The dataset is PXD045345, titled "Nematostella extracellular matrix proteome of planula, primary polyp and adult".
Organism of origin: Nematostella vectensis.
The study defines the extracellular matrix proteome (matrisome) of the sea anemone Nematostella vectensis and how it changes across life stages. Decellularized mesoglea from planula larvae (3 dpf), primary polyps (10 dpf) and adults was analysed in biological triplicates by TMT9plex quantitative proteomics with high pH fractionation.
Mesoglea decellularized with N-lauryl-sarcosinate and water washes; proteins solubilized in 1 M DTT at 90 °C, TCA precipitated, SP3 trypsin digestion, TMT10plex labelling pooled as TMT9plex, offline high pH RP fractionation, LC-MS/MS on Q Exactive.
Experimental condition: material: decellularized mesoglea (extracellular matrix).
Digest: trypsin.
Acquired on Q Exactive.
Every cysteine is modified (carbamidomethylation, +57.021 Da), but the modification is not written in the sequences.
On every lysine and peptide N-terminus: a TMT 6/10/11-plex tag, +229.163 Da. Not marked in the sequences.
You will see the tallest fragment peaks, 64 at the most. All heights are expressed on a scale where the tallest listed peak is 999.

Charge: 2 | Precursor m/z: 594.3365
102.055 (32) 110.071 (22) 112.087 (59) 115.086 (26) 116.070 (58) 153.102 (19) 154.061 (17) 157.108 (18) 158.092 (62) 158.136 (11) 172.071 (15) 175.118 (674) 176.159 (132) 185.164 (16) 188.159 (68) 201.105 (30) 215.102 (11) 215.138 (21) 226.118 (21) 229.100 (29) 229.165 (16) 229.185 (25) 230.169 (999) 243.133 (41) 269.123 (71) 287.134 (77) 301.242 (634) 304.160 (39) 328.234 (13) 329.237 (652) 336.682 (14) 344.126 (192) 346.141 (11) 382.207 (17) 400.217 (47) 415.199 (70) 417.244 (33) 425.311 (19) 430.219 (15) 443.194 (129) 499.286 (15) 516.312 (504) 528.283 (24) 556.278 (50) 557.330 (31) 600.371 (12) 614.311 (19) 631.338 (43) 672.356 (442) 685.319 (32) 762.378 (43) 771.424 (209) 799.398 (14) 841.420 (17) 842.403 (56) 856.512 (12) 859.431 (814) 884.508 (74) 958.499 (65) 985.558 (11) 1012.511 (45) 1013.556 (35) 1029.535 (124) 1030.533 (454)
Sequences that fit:
1. VPMDVLER (firm)
Chemical formula: C49[13C]4H91N12[15N]O15S
Calculated monoisotopic mass: 1186.6583 Da
Explained intensity: 82%
Cleavages seen: 7 of 7
Ions assigned: 102.055 (imm. E) | 112.087 (imm. R-NH3) | 157.108 (y1-H2O) | 158.092 (y1-NH3) | 175.118 (y1) | 201.105 (internal PM-CO) | 215.102 (internal DV) | 215.138 (internal LE-CO) | 229.100 (internal PM) | 230.169 (intact tag) | 243.133 (internal LE) | 287.134 (y2-NH3) | 301.242 (a1) | 304.160 (y2) | 329.237 (b1) | 344.126 (internal PMD) | 346.141 (internal MDV) | 400.217 (y3-NH3) | 417.244 (y3) | 430.219 (y7²⁺) | 443.194 (internal PMDV) | 499.286 (y4-NH3) | 516.312 (y4) | 556.278 (internal PMDVL) | 557.330 (b3) | 614.311 (y5-NH3) | 631.338 (y5) | 672.356 (b4) | 685.319 (internal PMDVLE) | 762.378 (y6) | 771.424 (b5) | 841.420 (y7-H2O) | 842.403 (y7-NH3) | 856.512 (a6) | 859.431 (y7) | 884.508 (b6) | 985.558 (a7) | 1013.556 (b7)